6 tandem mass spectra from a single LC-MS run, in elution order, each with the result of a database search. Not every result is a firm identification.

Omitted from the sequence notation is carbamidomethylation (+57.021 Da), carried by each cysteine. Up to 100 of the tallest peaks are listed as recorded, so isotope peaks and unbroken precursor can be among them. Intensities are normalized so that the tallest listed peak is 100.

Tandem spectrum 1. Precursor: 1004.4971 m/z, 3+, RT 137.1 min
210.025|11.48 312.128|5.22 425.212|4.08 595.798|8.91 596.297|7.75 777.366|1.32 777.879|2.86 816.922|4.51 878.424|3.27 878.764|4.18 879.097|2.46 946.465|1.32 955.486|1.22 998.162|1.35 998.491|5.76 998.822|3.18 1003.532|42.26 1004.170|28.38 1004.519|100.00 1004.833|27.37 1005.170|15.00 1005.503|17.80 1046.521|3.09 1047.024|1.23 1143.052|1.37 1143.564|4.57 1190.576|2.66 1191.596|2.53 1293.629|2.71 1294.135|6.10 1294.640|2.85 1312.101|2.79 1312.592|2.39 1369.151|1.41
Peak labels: y21++ at 1143.052, y24++ at 1293.629, b3 at 312.128, b4 at 425.212, b25++ at 1312.101, y22-H2O++ at 1190.576, precursor-H2O+++ at 998.162, precursor-NH3+++ at 998.491, precursor-NH3+++ M+1 at 998.822, y24++ M+1 at 1294.135, y24++ M+2 at 1294.640, b25++ M+1 at 1312.592
Possible peptides:
1. SSHLTSIGHFTEAGTDETAHLSLDDLKK picked at isotope +1 [tentative]

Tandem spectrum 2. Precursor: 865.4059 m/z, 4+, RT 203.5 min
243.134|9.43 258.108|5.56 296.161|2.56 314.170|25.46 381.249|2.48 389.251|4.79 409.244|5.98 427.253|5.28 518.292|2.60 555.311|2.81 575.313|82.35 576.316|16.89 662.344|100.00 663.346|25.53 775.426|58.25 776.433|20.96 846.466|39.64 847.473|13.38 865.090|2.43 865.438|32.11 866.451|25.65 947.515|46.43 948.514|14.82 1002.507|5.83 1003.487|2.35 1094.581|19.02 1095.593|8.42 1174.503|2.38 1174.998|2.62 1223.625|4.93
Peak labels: y3 at 389.251, y4 at 518.292, y5 at 575.313, y6 at 662.344, y7 at 775.426, y8 at 846.466, y9 at 947.515, y10 at 1094.581, y11 at 1223.625, b2 at 243.134, b3 at 314.170, b4 at 427.253, b5 at 555.311, b3-H2O at 296.161, b4-H2O at 409.244, int. QE at 258.108, y5 M+1 at 576.316, y6 M+1 at 663.346, y7 M+1 at 776.433, y8 M+1 at 847.473, y9 M+1 at 948.514, y10 M+1 at 1095.593
Possible peptides:
1. ELALQSANGSNSDDDRASM[Oxidation]QQEFTALSGELTR picked at isotope +1 [leaning]
2. ELALQSAN[Deamidated]GSNSDDDRASM[Oxidation]QQEFTALSGELTR [doubtful]
Protein match: Flagellin (fliC, Q88ES5)

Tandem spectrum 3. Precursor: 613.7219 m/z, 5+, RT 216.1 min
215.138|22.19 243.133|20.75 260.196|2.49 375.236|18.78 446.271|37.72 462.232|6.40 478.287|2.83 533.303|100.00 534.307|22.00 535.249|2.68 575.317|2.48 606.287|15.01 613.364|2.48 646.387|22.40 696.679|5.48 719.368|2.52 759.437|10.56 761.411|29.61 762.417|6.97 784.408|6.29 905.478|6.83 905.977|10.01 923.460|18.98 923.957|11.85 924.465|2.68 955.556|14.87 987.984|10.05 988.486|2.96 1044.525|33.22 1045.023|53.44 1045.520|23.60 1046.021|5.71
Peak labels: y3 at 375.236, y4 at 446.271, y5 at 533.303, y6 at 646.387, y7 at 761.411, b2 at 243.133, b16++ at 905.478, b18++ at 1044.525, b18+++ at 696.679, a2 at 215.138, y5 M+1 at 534.307, y7 M+1 at 762.417, b16++ M+1 at 905.977, b18++ M+1 at 1045.023, b18++ M+2 at 1045.520, b18++ M+3 at 1046.021
Possible peptides:
1. IEELGIHTNPNLHLVEYDLTDLSASIR picked at isotope +2 [fairly confident]
Matched intensity: 78%; Protein match: GDP-mannose 4,6-dehydratase (gmd, Q88LX8)

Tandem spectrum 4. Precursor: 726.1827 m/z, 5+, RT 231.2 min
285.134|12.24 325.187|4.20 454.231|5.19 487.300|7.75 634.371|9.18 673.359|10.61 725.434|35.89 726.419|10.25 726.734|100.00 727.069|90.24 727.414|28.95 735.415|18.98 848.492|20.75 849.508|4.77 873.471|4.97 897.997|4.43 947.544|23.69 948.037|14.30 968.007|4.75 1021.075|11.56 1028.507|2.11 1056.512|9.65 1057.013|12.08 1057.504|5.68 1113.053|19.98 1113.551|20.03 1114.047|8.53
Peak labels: y4 at 487.300, y5 at 634.371, y6 at 735.415, y7 at 848.492, b19++ at 1056.512, b20++ at 1113.053, int. PLN at 325.187, int. PLNE at 454.231, b19++ M+1 at 1057.013, b20++ M+1 at 1113.551, b20++ M+2 at 1114.047
Possible peptides:
1. GLAEGNLEYKHRTEQDAQALPLNEVLTFLQAR picked at isotope +2 [tentative]

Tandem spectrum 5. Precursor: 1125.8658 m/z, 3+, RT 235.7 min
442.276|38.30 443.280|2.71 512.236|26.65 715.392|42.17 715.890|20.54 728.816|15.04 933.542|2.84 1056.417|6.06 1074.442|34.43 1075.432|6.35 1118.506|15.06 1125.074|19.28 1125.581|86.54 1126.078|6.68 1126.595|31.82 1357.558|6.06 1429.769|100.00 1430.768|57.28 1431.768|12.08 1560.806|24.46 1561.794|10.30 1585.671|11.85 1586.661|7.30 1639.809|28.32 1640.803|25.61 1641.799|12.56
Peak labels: y8 at 933.542, y13 at 1429.769, y13++ at 715.392, y14 at 1560.806, b10 at 1074.442, b13 at 1357.558, b15 at 1585.671, int. PEGVE at 512.236, y13++ M+1 at 715.890, y13 M+1 at 1430.768, y13 M+2 at 1431.768, b15 M+1 at 1586.661
Possible peptides:
1. TTDVTGN[Ammonia-loss]CELPEGVEMVMPGDNIQMTVTLIK [doubtful]

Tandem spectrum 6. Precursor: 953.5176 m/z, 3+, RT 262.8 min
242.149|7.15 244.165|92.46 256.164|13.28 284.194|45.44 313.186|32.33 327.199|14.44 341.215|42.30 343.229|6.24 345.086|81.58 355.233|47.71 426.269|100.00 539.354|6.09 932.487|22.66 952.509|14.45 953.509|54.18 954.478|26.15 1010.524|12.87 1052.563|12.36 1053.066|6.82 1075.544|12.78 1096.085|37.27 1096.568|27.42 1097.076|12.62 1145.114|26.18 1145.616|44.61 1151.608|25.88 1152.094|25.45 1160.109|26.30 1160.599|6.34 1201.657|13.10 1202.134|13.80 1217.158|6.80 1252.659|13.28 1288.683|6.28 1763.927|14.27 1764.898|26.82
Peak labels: y2 at 244.165, y3 at 343.229, y16 at 1764.898, y17++ at 932.487, y21++ at 1096.568, y23++ at 1217.158, y24++ at 1252.659, b3 at 284.194, b4 at 355.233, b5 at 426.269, b6 at 539.354, y9-NH3 at 1010.524, y22-H2O++ at 1151.608, y22-NH3++ at 1152.094, int. IQ at 242.149, int. IAA at 256.164, int. AIQ at 313.186, int. GALV at 341.215, y21++ M+1 at 1097.076
Possible peptides:
1. AVIAAIQSGALVGAETEHLDIIN[Deamidated]LDVPK [tentative]
2. AVIAAIQ[Deamidated]SGALVGAETEHLDIINLDVPK [doubtful]

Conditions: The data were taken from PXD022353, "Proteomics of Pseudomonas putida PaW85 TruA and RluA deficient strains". The sample under study is from Pseudomonas putida KT2440. Recorded for this sample: strain: PaW85 (KT2440 isogenic); material: whole cells; genotype: wild type; medium: M9 glucose + casamino acids; time: mid-log phase. Proteins were proteolysed with trypsin. Instrument of acquisition: LTQ Orbitrap XL.